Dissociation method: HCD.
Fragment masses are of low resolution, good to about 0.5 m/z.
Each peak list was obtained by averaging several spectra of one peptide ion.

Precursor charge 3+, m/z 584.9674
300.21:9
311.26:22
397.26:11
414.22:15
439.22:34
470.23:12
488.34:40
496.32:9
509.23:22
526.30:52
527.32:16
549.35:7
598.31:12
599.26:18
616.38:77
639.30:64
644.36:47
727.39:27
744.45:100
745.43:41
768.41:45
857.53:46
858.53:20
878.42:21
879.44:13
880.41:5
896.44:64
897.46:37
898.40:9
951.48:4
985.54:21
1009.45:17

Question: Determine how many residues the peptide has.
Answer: 15 amino acid residues.

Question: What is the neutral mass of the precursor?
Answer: 1751.880 Da, i.e. (m/z − 1.00728) × 3.

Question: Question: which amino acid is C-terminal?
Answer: Residue: arginine (R).

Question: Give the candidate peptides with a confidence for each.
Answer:
- HSDVSLEQLQQALER: 0.99

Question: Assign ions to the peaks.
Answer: {"439.22": "b4", "470.23": "y4-H2O", "488.34": "y4", "496.32": "b9-H2O^2", "509.23": "b5-NH3", "526.30": "b5", "527.32": "b5+i", "598.31": "y5-H2O", "599.26": "y5-NH3", "616.38": "y5", "639.30": "b6", "727.39": "y6-NH3", "744.45": "y6", "745.43": "y6+i", "768.41": "b7", "857.53": "y7", "858.53": "y7+i", "878.42": "b8-H2O", "879.44": "b8-H2O+i", "896.44": "b8", "897.46": "b8+i", "985.54": "y8", "1009.45": "b9"}

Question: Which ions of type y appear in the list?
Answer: y4, y5, y6, y7 and y8.

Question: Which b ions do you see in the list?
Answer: b4, b5, b6, b7, b8 and b9.

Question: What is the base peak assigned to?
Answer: The peak at m/z 744.45 is y6: the last 6 residues (QQALER), charge 1+.